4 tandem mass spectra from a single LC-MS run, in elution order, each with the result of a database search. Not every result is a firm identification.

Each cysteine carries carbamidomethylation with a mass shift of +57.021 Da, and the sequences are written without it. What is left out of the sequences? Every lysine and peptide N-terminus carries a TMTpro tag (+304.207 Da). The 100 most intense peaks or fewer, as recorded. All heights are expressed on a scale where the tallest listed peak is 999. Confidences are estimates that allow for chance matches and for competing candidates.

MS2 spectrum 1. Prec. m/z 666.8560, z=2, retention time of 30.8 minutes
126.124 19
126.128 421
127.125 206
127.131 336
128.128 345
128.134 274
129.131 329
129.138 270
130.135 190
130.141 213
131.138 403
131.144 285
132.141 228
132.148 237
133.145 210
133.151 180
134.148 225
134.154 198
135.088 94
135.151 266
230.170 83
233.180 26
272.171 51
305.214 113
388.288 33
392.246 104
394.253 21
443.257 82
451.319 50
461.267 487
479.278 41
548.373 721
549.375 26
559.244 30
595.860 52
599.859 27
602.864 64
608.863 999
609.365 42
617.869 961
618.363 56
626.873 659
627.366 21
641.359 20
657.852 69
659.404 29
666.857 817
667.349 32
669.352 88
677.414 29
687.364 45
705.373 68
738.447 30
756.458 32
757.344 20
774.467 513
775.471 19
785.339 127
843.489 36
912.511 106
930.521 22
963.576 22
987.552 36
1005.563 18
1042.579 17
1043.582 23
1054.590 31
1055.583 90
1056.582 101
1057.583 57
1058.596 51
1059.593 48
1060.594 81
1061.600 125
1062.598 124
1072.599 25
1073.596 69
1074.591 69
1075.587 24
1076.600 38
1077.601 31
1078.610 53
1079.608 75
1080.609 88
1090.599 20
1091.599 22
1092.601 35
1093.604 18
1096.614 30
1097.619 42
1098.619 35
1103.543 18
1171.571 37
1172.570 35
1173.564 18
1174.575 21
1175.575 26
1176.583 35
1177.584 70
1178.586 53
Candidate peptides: not identified

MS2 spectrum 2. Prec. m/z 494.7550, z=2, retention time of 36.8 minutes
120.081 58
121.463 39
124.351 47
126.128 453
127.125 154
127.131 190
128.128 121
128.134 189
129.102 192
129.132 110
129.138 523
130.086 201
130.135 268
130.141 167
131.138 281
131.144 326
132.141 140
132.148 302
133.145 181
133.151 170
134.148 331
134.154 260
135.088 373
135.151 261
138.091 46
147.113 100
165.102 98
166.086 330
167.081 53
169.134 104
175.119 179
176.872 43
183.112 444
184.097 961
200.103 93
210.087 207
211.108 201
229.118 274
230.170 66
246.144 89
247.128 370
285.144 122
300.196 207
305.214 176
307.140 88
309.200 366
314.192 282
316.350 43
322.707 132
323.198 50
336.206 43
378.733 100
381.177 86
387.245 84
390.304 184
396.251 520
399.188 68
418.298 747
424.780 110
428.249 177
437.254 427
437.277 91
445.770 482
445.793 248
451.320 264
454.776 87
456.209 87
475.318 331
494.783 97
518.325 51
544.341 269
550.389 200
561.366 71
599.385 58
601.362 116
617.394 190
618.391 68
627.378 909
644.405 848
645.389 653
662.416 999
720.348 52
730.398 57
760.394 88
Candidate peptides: unassigned

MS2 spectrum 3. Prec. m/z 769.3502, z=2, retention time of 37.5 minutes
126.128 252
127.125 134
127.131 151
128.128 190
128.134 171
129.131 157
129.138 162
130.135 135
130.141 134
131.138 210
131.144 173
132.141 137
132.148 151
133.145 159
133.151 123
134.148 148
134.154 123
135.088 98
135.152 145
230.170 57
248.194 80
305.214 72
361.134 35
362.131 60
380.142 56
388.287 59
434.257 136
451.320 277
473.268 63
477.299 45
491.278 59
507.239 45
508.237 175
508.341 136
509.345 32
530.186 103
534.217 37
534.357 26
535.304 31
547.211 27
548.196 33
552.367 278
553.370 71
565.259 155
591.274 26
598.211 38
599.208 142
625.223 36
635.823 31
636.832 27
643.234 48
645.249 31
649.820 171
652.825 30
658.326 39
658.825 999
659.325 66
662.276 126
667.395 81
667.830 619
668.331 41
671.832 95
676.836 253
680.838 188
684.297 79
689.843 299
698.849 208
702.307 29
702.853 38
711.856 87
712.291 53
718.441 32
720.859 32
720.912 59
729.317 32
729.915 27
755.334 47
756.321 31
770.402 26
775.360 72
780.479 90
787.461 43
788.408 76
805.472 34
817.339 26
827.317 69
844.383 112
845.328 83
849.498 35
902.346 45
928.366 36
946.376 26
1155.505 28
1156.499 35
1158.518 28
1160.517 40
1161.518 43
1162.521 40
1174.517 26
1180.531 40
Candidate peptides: not identified

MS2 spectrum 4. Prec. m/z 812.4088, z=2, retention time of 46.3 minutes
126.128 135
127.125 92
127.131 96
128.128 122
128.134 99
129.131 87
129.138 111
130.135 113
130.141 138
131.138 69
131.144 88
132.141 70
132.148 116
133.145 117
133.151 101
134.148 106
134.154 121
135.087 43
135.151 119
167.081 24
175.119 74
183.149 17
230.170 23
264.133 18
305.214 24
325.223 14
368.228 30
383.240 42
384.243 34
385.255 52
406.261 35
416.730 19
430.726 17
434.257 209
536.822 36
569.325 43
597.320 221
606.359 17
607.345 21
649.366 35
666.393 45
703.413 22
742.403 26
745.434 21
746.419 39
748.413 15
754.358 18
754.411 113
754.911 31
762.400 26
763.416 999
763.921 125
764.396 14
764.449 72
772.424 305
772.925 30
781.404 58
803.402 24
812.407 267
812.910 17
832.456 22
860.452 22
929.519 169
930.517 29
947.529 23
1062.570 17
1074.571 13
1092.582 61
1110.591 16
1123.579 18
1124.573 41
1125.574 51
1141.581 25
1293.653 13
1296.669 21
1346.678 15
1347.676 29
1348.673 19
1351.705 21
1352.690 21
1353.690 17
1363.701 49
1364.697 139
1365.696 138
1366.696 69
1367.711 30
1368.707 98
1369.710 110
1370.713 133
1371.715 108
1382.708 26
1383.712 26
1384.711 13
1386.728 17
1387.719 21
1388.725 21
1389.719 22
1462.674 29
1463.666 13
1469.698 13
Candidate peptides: {"EYPS(+79.97)PPPSPLR": "high, 99%"}
Explained intensity: 64%
Bond coverage: 5 of 10
From protein: Protein TANC2 (TANC2, Q9HCD6)
Fragment annotation:
126.13 → reporter ion
127.13 → reporter ion
127.13 → reporter ion
128.13 → reporter ion
128.13 → reporter ion
129.13 → reporter ion
129.14 → reporter ion
130.14 → reporter ion
130.14 → reporter ion
131.14 → reporter ion
131.14 → reporter ion
132.14 → reporter ion
132.15 → reporter ion
133.15 → reporter ion
133.15 → reporter ion
134.15 → reporter ion
134.15 → reporter ion
135.15 → reporter ion
175.12 → y1
305.21 → intact tag
368.23 → y3-NH3
385.26 → y3
406.26 → a1
434.26 → b1
569.33 → a2
597.32 → b2
649.37 → y6-NH3
666.39 → y6
745.43 → y7-H2O
746.42 → y7-NH3
763.42 → p-H3PO4(2+)
763.92 → p-H3PO4(2+) isotope
803.40 → p-H2O(2+)
812.41 → p(2+)
812.91 → p(2+) isotope
860.45 → b5-H3PO4
929.52 → y9-H3PO4
930.52 → y9-H3PO4 isotope
1092.58 → y10-H3PO4
1141.58 → b8-H3PO4

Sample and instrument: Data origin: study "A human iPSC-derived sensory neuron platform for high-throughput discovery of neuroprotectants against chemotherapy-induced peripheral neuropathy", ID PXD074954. Sample from Homo sapiens. Experimental condition: run type: fraction series; extract: Fe-NTA phosphopeptide enrichment; fraction: 11. Protease for the digest: trypsin. Note that the data were acquired on Orbitrap Ascend with HCD fragmentation.